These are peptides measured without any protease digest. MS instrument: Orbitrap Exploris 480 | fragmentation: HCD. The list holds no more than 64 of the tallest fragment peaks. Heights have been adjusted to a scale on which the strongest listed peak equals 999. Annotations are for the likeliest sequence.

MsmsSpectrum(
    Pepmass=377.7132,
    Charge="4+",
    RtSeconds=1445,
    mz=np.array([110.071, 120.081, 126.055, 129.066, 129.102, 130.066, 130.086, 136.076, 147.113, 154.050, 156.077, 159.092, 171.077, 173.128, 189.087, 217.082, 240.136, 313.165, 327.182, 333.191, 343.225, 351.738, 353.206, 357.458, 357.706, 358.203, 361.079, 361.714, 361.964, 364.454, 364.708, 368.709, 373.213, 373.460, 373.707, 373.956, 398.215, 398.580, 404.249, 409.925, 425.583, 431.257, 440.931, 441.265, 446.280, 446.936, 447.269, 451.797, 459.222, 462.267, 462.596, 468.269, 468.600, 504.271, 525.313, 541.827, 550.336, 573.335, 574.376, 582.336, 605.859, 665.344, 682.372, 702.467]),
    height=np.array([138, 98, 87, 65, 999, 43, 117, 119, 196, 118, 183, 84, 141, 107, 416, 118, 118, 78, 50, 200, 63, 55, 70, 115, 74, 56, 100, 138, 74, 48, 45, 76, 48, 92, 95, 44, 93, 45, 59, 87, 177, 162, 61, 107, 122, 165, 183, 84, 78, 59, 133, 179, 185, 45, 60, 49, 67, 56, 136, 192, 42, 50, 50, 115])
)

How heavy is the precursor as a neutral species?
Mass (neutral) 1506.824 Da, computed as (m/z − 1.00728) × 4.

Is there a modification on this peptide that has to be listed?
Yes - oxidation on M5.

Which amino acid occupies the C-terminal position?
Lysine, K.

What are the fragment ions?
y1 147.113; y2 333.191; y3 446.280; y4 574.376; y5 702.467; y5++ 351.738; y7++ 451.797; y8++ 525.313; y9++ 582.336; y10+++ 431.257; b2 217.082; b4 459.222; y1-H2O 129.102; y1-NH3 130.086; y5-NH3++ 343.225; y9-CH4SO++ 550.336; y9-H2O++ 573.335; a2 189.087; prec-CH4SO++++ 361.714; prec-H2O++++ 373.213; prec-NH3++++ 373.460; imm(W) 159.092; prec-CH4SO++++ isotope 361.964

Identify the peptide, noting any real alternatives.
{"SEKNM[Oxidation]SIKKLWK": 0.99}

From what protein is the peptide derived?
26S proteasome regulatory subunit 8 (PSMC5, P62195, Homo sapiens), residues 395 to 406.

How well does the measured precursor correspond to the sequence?
The calculated value is m/z 377.7130, and the resulting error is +0.6 ppm.

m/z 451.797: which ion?
You are looking at y7++ at m/z 451.797, which corresponds to the last 7 residues (SIKKLWK), charge 2+.

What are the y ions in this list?
y1, y2, y3, y4, y5, y7, y8, y9 and y10.